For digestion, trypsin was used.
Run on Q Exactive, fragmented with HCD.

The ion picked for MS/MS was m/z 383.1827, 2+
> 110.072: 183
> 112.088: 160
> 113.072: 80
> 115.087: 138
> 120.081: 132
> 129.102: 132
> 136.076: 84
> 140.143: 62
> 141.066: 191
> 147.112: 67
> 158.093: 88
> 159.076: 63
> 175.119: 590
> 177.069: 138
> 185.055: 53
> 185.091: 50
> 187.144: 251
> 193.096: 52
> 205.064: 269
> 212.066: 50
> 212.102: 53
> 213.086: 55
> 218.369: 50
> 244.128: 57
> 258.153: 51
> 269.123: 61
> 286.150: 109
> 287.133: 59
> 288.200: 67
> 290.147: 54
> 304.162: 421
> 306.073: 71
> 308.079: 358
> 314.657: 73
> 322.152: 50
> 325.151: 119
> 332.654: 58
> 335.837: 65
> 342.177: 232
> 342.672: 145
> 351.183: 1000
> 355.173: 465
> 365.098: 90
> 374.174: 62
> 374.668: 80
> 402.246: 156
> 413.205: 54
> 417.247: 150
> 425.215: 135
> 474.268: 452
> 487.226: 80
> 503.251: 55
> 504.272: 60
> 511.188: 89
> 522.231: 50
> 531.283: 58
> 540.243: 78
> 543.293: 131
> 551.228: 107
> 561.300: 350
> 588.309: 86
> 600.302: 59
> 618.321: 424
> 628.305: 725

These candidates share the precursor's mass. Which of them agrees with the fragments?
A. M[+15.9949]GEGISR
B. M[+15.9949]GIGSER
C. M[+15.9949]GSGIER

C, namely M[+15.9949]GSGIER. The counts of b and y ions that match are 4 for A, 5 for B and 7 for C.

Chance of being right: 0.99
Fragment ions:
imm R-NH3 112.09
b2-CH4SO 141.07
y1-NH3 158.09
y1 175.12
a2 177.07
b2 205.06
y2-H2O 286.15
y2-NH3 287.13
y2 304.16
prec-CH4SO++ 351.18
prec-H2O++ 374.17
prec-NH3++ 374.67
y3 417.25
y4 474.27
y5-H2O 543.29
y5 561.30
y6 618.32